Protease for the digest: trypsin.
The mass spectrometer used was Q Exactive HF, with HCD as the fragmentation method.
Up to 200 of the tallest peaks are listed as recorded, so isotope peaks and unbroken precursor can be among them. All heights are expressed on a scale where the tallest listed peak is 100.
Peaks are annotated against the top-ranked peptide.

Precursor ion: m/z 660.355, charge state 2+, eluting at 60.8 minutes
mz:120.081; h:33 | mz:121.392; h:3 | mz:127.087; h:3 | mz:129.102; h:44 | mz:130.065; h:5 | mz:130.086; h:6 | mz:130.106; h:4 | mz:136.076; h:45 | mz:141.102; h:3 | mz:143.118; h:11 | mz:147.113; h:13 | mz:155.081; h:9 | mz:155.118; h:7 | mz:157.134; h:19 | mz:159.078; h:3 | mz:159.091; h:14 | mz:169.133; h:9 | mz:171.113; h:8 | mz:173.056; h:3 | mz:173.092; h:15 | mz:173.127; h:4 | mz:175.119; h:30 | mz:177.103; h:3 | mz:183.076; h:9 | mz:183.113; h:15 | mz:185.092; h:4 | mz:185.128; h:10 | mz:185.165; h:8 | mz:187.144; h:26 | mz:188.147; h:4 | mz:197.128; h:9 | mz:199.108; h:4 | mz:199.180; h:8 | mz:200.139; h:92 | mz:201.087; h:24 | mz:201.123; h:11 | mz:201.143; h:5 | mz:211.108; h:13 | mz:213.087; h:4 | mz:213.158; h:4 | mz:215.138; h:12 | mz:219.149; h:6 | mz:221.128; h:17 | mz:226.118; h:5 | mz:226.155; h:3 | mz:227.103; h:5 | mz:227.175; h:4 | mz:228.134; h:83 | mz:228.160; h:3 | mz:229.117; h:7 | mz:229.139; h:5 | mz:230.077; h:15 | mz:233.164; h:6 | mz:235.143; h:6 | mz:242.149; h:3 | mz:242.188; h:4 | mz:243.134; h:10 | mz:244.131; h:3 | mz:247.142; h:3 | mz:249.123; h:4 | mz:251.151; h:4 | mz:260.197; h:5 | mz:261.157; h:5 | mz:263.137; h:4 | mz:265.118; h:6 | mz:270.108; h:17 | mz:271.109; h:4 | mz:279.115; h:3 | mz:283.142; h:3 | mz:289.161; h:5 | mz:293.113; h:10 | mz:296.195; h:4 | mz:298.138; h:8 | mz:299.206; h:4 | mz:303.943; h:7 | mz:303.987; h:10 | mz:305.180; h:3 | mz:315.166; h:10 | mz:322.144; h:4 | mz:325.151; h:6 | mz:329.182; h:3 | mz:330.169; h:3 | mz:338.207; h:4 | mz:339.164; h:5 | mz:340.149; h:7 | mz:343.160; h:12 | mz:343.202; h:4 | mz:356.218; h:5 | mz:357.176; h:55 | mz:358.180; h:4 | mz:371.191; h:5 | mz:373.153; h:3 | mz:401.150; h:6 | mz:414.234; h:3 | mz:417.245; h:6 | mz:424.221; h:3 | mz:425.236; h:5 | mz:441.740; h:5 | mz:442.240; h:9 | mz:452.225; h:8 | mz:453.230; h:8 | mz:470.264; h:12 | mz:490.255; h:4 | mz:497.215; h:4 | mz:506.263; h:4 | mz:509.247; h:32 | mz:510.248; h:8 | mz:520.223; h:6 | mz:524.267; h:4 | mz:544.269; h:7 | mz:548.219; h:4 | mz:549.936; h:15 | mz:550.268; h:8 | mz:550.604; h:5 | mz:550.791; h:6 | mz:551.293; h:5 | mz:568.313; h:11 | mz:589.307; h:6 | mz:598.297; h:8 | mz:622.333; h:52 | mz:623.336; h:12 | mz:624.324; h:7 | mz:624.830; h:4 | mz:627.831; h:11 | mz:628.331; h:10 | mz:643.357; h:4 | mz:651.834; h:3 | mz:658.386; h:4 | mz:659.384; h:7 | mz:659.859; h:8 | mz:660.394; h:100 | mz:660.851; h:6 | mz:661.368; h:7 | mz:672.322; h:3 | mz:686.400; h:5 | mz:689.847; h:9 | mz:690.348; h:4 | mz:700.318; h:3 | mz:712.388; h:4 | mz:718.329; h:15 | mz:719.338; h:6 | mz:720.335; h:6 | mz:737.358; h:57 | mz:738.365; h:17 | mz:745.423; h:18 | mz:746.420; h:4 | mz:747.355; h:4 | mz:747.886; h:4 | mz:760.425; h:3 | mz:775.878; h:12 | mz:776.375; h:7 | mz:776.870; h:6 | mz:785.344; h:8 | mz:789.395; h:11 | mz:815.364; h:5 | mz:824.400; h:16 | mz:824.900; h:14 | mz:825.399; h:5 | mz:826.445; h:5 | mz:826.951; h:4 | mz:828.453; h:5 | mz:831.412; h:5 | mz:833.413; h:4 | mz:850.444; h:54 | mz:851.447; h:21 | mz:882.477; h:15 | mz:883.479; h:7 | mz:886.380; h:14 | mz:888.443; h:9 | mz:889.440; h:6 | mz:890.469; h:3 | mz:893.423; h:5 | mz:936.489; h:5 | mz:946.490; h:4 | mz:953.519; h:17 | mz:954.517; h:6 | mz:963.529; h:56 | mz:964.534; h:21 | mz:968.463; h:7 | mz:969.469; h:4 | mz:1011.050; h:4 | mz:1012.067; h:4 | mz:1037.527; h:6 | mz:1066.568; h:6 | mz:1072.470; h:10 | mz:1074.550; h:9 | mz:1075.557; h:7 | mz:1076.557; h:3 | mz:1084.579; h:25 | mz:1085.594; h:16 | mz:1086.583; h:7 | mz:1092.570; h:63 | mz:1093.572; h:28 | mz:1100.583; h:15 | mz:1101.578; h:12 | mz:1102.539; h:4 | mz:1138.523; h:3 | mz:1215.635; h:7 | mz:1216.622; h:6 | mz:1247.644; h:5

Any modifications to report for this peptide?
No.

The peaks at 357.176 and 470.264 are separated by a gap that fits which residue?
Measured gap 113.088 versus residue mass 113.084: a match to leucine or isoleucine (L/I).

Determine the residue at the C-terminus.
Arginine (R).

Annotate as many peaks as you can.
y(1) +R at 175.12; y(2) +N at 289.16; y(3) +Y at 452.23; y(4) +G at 509.25; y(5) +L at 622.33; y(6) +D at 737.36; y(7) +L at 850.44; y(8) +L at 963.53; y(9) +E at 1092.57; b(2) +NL at 228.13; b(3) +E at 357.18; b(4) +L at 470.26; y(7)-NH3 at 833.41; y(8)-NH3 at 946.49; y(9)-H2O at 1074.55; b(2)-NH3 at 211.11; b(3)-H2O at 339.16; b(3)-NH3 at 340.15; b(4)-NH3 at 453.23; a(2) at 200.14; a(3) at 329.18; parent-NH3++ at 651.83; int LG-CO at 143.12; int LG at 171.11; int LL-CO at 199.18; int LD-CO at 201.12; int LE-CO at 215.14; int LL at 227.18; int LD at 229.12; int LE at 243.13; int LEL-H2O at 338.21; int LEL at 356.22; Y immonium at 136.08; a(2) 13C at 201.14; b(2) 13C at 229.14; b(3) 13C at 358.18; y(4) 13C at 510.25; y(5) 13C at 623.34; y(6) 13C at 738.37; y(7) 13C at 851.45; y(8) 13C at 964.53; y(9)-H2O 13C at 1075.56; y(9)-H2O 13C2 at 1076.56; y(9) 13C at 1093.57

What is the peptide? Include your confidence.
  NLELLDLGYNR [0.99]

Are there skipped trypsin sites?
Missed cleavages: none.